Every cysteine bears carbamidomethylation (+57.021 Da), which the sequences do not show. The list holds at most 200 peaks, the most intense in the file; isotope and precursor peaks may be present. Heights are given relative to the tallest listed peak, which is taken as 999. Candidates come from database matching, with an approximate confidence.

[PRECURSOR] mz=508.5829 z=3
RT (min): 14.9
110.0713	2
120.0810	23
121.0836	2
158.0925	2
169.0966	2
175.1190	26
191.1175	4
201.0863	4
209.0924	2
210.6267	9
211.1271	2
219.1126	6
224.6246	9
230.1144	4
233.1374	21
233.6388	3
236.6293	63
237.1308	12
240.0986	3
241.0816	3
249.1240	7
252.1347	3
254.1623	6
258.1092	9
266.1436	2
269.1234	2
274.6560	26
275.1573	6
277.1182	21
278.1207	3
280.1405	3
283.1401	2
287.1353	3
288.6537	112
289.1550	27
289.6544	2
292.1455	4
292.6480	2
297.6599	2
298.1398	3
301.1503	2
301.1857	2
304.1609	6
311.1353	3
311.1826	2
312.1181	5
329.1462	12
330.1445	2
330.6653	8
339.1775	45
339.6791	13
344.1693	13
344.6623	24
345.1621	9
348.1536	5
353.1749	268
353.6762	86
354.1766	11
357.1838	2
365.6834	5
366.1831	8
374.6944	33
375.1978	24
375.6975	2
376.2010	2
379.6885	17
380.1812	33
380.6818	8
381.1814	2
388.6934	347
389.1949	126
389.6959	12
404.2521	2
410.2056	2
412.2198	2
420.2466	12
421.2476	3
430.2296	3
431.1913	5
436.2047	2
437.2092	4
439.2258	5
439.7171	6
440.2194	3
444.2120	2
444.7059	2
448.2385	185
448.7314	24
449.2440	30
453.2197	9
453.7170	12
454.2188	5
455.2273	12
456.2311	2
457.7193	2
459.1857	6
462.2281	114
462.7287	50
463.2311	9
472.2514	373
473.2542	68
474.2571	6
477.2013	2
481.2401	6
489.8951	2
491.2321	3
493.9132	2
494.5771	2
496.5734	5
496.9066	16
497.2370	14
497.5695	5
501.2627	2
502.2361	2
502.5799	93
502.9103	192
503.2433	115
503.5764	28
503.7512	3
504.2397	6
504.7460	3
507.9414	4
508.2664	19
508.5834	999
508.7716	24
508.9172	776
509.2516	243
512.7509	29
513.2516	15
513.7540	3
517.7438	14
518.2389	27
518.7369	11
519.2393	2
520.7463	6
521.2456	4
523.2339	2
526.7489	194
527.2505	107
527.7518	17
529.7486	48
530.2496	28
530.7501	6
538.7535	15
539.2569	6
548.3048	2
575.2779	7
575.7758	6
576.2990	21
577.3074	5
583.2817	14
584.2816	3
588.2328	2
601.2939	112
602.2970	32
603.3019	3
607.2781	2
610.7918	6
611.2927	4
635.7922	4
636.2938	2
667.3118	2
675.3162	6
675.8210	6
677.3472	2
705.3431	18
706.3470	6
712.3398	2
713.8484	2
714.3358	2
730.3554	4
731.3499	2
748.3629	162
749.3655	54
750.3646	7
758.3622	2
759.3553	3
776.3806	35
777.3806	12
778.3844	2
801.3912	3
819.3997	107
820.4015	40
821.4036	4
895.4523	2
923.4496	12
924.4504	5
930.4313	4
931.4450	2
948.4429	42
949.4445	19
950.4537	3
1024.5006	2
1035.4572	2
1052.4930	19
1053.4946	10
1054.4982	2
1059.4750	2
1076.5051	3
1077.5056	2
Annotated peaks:
| m/z | ion |
|---|---|
| 175.1190 | y_1 +R |
| 304.1609 | y_2 +E |
| 472.2514 | y_4 +PA |
| 236.6293 | y_4++ |
| 601.2939 | y_5 +E |
| 301.1503 | y_5++ |
| 748.3629 | y_6 +F |
| 819.3997 | y_7 +A |
| 410.2056 | y_7++ |
| 948.4429 | y_8 +E |
| 1076.5051 | y_9 +Q |
| 538.7535 | y_9++ |
| 607.2781 | y_10++ +H |
| 635.7922 | y_11++ +G |
| 713.8484 | y_12++ +R |
| 254.1623 | b_2 +PR |
| 311.1826 | b_3 +G |
| 448.2385 | b_4 +H |
| 224.6246 | b_4++ |
| 576.2990 | b_5 +Q |
| 288.6537 | b_5++ |
| 705.3431 | b_6 +E |
| 353.1749 | b_6++ |
| 776.3806 | b_7 +A |
| 388.6934 | b_7++ |
| 923.4496 | b_8 +F |
| 462.2281 | b_8++ |
| 1052.4930 | b_9 +E |
| 526.7489 | b_9++ |
| 575.2779 | b_10++ +P |
| 610.7918 | b_11++ +A |
| 675.3162 | b_12++ +E |
| 158.0925 | y_1-NH3 |
| 287.1353 | y_2-NH3 |
| 357.1838 | y_3-H2O |
| 455.2273 | y_4-NH3 |
| 583.2817 | y_5-H2O |
| 292.1455 | y_5-H2O++ |
| 730.3554 | y_6-H2O |
| 365.6834 | y_6-H2O++ |
| 801.3912 | y_7-H2O |
| 930.4313 | y_8-H2O |
| 1059.4750 | y_9-NH3 |
| 529.7486 | y_9-H2O++ |
| 430.2296 | b_4-H2O |
| 280.1405 | b_5-NH3++ |
| 344.1693 | b_6-H2O++ |
| 344.6623 | b_6-NH3++ |
| 758.3622 | b_7-H2O |
| 759.3553 | b_7-NH3 |
| 379.6885 | b_7-H2O++ |
| 380.1812 | b_7-NH3++ |
| 453.2197 | b_8-H2O++ |
| 453.7170 | b_8-NH3++ |
| 1035.4572 | b_9-NH3 |
| 517.7438 | b_9-H2O++ |
| 518.2389 | b_9-NH3++ |
| 420.2466 | a_4 |
| 548.3048 | a_5 |
| 677.3472 | a_6 |
| 895.4523 | a_8 |
| 1024.5006 | a_9 |
| 502.5799 | precursor-H2O+++ |
| 502.9103 | precursor-NH3+++ |
| 508.5834 | precursor+++ |
| 169.0966 | internal PA |
| 191.1175 | internal AF-CO |
| 201.0863 | internal EA |
| 219.1126 | internal AF |
| 230.1144 | internal QE-CO |
| 240.0986 | internal QE-H2O |
| 249.1240 | internal FE-CO |
| 258.1092 | internal QE |
| 277.1182 | internal FE |
| 298.1398 | internal EPA |
| 311.1353 | internal QEA-H2O |
| 329.1462 | internal QEA |
| 330.1445 | internal EAF-H2O |
| 348.1536 | internal EAF |
| 477.2013 | internal EAFE |
| 110.0713 | H immonium |
| 120.0810 | F immonium |
| 121.0836 | F immonium isotope |
| 237.1308 | y_4++ isotope |
| 278.1207 | internal FE isotope |
| 289.1550 | b_5++ isotope |
| 289.6544 | b_5++ 2nd isotope |
| 292.6480 | y_5-H2O++ isotope |
| 345.1621 | b_6-NH3++ isotope |
| 353.6762 | b_6++ isotope |
| 354.1766 | b_6++ 2nd isotope |
| 380.6818 | b_7-NH3++ isotope |
| 381.1814 | b_7-NH3++ 2nd isotope |
| 389.1949 | b_7++ isotope |
| 389.6959 | b_7++ 2nd isotope |
| 421.2476 | a_4 isotope |
| 449.2440 | b_4 isotope |
| 454.2188 | b_8-NH3++ isotope |
| 456.2311 | y_4-NH3 isotope |
| 462.7287 | b_8++ isotope |
| 463.2311 | b_8++ 2nd isotope |
| 473.2542 | y_4 isotope |
| 474.2571 | y_4 2nd isotope |
| 503.2433 | precursor-NH3+++ isotope |
| 503.5764 | precursor-NH3+++ 2nd isotope |
| 508.9172 | precursor+++ isotope |
| 509.2516 | precursor+++ 2nd isotope |
| 518.7369 | b_9-NH3++ isotope |
| 519.2393 | b_9-NH3++ 2nd isotope |
| 527.2505 | b_9++ isotope |
| 527.7518 | b_9++ 2nd isotope |
| 530.2496 | y_9-H2O++ isotope |
| 530.7501 | y_9-H2O++ 2nd isotope |
| 539.2569 | y_9++ isotope |
| 575.7758 | b_10++ isotope |
| 577.3074 | b_5 isotope |
| 584.2816 | y_5-H2O isotope |
| 602.2970 | y_5 isotope |
| 603.3019 | y_5 2nd isotope |
| 611.2927 | b_11++ isotope |
| 636.2938 | y_11++ isotope |
| 675.8210 | b_12++ isotope |
| 706.3470 | b_6 isotope |
| 749.3655 | y_6 isotope |
| 750.3646 | y_6 2nd isotope |
| 777.3806 | b_7 isotope |
| 778.3844 | b_7 2nd isotope |
| 820.4015 | y_7 isotope |
| 821.4036 | y_7 2nd isotope |
| 924.4504 | b_8 isotope |
| 949.4445 | y_8 isotope |
| 950.4537 | y_8 2nd isotope |
| 1053.4946 | b_9 isotope |
| 1054.4982 | b_9 2nd isotope |
| 1077.5056 | y_9 isotope |
ID: PRGHQEAFEPAER (very high)
Mods: none
Mass error: -0.5 ppm

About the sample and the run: Conditions of this sample: run type: standard. Tandem mass spectra were obtained by HCD. Source: synthetic peptides.